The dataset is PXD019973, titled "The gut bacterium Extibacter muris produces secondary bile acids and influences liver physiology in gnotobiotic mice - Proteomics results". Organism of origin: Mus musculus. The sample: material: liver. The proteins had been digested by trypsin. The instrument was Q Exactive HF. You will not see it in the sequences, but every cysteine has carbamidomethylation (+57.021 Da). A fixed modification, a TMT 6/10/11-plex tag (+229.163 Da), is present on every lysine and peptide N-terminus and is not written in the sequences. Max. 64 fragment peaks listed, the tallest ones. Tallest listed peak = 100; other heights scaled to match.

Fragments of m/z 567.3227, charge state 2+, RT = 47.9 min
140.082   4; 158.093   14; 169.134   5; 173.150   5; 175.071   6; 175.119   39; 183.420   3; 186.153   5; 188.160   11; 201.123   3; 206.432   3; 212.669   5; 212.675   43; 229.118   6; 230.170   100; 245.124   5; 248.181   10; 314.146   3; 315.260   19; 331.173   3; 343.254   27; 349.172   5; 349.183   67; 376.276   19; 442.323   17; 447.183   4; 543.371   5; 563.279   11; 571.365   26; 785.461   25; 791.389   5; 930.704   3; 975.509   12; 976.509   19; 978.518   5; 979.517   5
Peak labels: {"y1": 175.119, "y3": 349.183, "y5": 563.279, "y7": 791.389, "b1": 343.254, "b2": 442.323, "b3": 571.365, "b5": 785.461, "y1-NH3": 158.093, "y2-NH3": 245.124, "y3-H2O": 331.173, "y4-NH3": 447.183, "a1": 315.260, "a3": 543.371, "internal SS": 175.071, "internal VE-CO": 201.123, "internal VE": 229.118, "whole tag": 230.170}
Candidate peptides: {"LVEVDSSR": "98%"}
Mods: only the fixed ones
Monoisotopic mass: 1132.6291 Da
Explained intensity: 70%
Backbone bonds with an ion: 5 of 7
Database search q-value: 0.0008
Protein: Lamin-B2 (Lmnb2, P21619)
Residues: 219-226
Species: Mus musculus
Residues whose order the peaks leave open: V4-D5